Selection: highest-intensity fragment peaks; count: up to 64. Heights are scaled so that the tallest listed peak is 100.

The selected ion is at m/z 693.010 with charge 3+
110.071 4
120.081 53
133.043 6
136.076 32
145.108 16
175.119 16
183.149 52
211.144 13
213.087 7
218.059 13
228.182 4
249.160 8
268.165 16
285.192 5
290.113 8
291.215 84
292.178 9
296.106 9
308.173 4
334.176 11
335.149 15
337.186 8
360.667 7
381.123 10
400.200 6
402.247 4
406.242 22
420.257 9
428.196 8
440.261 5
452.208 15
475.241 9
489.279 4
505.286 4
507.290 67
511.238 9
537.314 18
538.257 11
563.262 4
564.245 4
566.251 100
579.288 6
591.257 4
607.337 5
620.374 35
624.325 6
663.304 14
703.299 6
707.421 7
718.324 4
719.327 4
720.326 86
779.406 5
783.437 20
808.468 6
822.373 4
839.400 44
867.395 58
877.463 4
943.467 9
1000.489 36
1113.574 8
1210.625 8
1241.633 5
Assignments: 120.081 -> imm F | 133.043 -> imm C(cam) | 136.076 -> imm Y | 145.108 -> intact tag | 183.149 -> internal PI-CO | 211.144 -> internal PI | 218.059 -> internal GC(+57.02) | 268.165 -> internal PIG | 291.215 -> y1 | 292.178 -> b1 | 381.123 -> internal GC(+57.02)Y | 406.242 -> y2 | 428.196 -> internal PIGC(+57.02) | 452.208 -> b2 | 489.279 -> y3-H2O | 507.290 -> y3 | 538.257 -> a3 | 566.251 -> b3 | 591.257 -> internal PIGC(+57.02)Y | 620.374 -> y4 | 663.304 -> b4 | 703.299 -> b5-NH3 | 720.326 -> b5 | 783.437 -> y5 | 839.400 -> a6 | 867.395 -> b6 | 943.467 -> y6 | 1000.489 -> y7 | 1113.574 -> y8 | 1210.625 -> y9
Plausible peptides:
1) (+144.10)-FC(+57.02)NPGFPIGC(+57.02)YITDK(+144.10) (very high, 99%)
Modifications: an iTRAQ 4-plex tag on the N-terminus, carbamidomethylation on C2, carbamidomethylation on C10 and an iTRAQ 4-plex tag on K15 | Calculated mass: 2076.0052 Da | Share of listed intensity explained: 79% | Cleavages seen: 14 of 14 | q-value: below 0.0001 | Observed mass: 2076.008 Da | Residues the ladder does not order: none

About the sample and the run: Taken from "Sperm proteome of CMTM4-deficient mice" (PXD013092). The sample derives from Mus musculus. Cleavage enzyme: trypsin. Instrument of acquisition: Q Exactive.